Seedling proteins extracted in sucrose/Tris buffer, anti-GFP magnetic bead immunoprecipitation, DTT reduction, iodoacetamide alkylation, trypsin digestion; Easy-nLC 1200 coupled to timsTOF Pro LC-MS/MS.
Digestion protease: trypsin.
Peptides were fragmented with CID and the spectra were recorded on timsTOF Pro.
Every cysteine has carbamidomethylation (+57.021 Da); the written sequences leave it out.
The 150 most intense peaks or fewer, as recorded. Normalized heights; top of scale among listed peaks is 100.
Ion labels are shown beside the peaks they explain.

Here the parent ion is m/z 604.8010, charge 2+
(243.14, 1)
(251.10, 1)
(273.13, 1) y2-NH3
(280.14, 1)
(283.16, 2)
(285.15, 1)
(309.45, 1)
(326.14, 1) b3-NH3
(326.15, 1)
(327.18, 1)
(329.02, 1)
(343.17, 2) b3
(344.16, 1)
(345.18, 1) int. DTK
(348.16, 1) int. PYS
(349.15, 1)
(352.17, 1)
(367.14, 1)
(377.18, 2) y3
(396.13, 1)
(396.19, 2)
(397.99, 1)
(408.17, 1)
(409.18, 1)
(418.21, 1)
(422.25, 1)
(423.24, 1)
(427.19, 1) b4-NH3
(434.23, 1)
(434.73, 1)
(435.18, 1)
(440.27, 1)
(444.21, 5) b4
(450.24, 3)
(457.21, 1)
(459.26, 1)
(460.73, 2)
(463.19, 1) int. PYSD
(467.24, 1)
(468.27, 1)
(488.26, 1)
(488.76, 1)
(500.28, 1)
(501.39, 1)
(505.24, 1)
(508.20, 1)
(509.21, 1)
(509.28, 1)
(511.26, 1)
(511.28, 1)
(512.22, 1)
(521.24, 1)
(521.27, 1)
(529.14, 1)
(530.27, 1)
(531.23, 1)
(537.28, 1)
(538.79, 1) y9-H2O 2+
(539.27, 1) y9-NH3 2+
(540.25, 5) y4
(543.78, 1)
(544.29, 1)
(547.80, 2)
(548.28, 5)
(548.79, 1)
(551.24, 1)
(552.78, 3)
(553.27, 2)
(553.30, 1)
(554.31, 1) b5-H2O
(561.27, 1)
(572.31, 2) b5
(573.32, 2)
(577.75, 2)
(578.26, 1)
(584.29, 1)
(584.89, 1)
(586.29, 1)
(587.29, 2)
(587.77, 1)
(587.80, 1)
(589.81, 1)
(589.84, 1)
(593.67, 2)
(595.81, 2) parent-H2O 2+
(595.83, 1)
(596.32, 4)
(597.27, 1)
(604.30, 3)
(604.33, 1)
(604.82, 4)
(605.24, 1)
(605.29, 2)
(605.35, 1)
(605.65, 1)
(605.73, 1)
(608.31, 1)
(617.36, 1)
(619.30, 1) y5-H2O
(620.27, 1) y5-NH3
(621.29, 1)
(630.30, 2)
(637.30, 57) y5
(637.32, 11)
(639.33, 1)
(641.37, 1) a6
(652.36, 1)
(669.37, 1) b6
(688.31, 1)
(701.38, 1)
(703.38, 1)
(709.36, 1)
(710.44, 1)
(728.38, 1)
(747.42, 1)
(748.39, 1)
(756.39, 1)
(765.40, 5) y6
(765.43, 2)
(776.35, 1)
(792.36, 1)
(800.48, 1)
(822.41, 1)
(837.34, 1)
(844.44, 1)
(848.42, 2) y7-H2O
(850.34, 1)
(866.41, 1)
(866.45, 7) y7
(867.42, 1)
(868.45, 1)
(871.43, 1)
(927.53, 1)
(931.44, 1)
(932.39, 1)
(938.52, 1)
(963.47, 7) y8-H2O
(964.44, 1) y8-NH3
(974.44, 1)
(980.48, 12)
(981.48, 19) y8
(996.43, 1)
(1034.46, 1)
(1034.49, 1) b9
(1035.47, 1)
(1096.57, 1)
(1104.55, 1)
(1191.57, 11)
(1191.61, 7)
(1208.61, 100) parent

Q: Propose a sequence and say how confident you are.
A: NLDTKPYSDR
How sure: very strong, 99%